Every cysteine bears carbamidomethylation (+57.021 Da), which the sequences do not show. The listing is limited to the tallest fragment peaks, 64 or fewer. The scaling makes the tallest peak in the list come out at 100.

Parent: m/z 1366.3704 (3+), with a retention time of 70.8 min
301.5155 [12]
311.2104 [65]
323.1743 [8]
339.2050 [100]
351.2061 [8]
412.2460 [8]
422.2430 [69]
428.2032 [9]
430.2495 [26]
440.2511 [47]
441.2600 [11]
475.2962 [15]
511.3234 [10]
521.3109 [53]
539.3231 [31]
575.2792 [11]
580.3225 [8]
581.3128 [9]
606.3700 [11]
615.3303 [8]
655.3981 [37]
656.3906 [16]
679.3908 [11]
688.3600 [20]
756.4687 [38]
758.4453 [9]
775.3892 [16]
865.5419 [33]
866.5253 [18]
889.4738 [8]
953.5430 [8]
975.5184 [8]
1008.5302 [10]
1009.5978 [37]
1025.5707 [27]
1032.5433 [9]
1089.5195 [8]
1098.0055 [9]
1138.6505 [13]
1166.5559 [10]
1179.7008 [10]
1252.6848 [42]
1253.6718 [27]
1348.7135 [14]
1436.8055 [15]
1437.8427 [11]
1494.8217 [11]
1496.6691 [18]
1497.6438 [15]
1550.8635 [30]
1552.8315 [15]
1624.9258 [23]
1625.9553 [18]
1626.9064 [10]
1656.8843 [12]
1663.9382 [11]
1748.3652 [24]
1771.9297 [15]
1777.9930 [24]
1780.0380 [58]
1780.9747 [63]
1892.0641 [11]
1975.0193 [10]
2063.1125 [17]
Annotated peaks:
* 339.2050 = internal VPAA
* 422.2430 = b5-H2O
* 521.3109 = b6-H2O
* 440.2511 = b5
* 1252.6848 = y10
* 655.3981 = y5
* 865.5419 = y7
* 539.3231 = b6
* 1550.8635 = y13
* 1025.5707 = y8
* 430.2495 = y3
* 1777.9930 = y15
* 1436.8055 = y12
* 1138.6505 = y9
* 1663.9382 = y14
* 1008.5302 = y8-NH3
* 351.2061 = b4-H2O
Best hit: TVPAAVPGICFLSGGM[Oxidation]SEEDATLNLNAINLCPLPKPWK, fairly confident
Mods: oxidation on M16
Precursor mass error: +10.3 ppm
Matched intensity: 42%
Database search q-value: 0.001
Observed mass: 4096.089 Da

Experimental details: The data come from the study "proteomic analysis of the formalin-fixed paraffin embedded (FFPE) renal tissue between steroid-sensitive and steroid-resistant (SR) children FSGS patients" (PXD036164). Sample source (organism): Homo sapiens. Sample details: material: kidney biopsy, formalin-fixed paraffin-embedded; clinical group: focal segmental glomerulosclerosis (children). Peptides were generated by digestion with trypsin. Instrument = Q Exactive HF; fragmentation = HCD.